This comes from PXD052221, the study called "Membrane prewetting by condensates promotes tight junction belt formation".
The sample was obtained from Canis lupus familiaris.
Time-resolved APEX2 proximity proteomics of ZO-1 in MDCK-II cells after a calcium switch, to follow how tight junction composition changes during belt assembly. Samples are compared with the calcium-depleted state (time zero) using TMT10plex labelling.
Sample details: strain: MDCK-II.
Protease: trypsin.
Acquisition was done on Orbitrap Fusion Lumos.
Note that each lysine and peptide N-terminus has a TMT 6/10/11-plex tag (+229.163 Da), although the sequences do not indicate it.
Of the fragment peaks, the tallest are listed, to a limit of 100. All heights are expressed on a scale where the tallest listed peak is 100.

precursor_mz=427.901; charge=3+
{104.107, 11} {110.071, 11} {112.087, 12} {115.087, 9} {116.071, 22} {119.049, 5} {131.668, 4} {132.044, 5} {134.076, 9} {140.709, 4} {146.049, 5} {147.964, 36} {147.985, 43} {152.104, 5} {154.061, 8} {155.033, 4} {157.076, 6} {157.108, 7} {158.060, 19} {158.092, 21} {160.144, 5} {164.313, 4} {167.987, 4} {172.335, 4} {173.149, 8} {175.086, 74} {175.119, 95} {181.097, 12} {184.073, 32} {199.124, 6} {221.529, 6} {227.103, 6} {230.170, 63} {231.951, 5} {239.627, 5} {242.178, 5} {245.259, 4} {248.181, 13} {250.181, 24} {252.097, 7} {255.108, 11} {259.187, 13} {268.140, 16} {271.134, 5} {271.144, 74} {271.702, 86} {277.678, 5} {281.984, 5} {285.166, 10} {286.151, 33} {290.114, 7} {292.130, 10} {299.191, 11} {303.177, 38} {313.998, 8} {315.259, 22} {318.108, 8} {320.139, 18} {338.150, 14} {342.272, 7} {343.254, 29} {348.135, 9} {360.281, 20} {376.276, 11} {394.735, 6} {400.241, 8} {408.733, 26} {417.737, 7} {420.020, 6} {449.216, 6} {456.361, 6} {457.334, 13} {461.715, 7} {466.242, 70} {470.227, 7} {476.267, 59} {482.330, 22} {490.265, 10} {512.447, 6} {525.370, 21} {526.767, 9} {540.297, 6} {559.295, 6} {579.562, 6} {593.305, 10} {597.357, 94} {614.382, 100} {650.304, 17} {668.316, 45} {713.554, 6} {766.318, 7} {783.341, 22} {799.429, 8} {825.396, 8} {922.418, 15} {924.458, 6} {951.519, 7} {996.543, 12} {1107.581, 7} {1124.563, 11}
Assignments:
112.087: imm R-NH3
157.108: y1-H2O
158.092: y1-NH3
175.119: y1
230.170: intact tag
250.181: b2(2+)
285.166: y2-H2O
286.151: y2-NH3
303.177: y2
315.259: a1
343.254: b1
408.733: b4(2+)
449.216: y3-NH3
461.715: y6-NH3(2+)
466.242: y3
470.227: y6(2+)
482.330: b2-NH3
490.265: b5(2+)
597.357: b3-NH3
614.382: b3
650.304: y4-H2O
668.316: y4
766.318: y5-NH3
783.341: y5
799.429: b4-NH3
922.418: y6-NH3
1107.581: b6
Peptide: IRDW[Oxidation]YQR (confidence 0.90)
PTMs: oxidation on W4
Formula: C55[13C]4H89N16[15N]O15
Monoisotopic mass: 1280.6829 Da
Share of listed intensity explained: 46%
Backbone bonds with an ion: 6 of 6
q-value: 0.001
Precursor neutral mass: 1280.681 Da
Stretches of unproven order: none